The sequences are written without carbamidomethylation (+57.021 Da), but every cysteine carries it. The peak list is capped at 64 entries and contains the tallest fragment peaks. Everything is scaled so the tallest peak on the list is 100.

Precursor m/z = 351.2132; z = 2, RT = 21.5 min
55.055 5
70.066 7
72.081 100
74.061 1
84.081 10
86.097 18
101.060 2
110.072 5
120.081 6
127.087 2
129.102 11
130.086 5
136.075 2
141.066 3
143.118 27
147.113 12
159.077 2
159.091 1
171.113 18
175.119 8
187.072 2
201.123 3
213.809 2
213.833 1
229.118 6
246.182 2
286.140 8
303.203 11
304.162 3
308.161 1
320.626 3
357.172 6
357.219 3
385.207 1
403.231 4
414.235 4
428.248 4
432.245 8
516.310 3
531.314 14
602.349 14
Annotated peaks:
y1	147.113
y2	246.182
y3	303.203
y4	432.245
y5	531.314
y6	602.349
b2	171.113
y1-H2O	129.102
y1-NH3	130.086
y4-H2O	414.235
a2	143.118
internal EG-CO	159.077
internal EG	187.072
internal VE-CO	201.123
internal VE	229.118
internal VEG	286.140
internal VEGV	385.207
immonium V	72.081
immonium K-NH3	84.081
Shortlist:
1. VAVEGVK | confident, 99%
Mods: none
Molecular formula: C31H56N8O10
Error: -0.1 ppm
Bonds covered: 6 of 6
From protein: Dihydrolipoyl dehydrogenase (DPMN_117738, A0A9D4GJK4)
Species: Dreissena polymorpha
Order not fixed by the main ion series: none

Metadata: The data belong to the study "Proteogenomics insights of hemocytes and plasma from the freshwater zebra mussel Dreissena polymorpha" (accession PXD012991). Material from Dreissena polymorpha was analysed. The proteins underwent trypsin digestion. The instrument used was Q Exactive.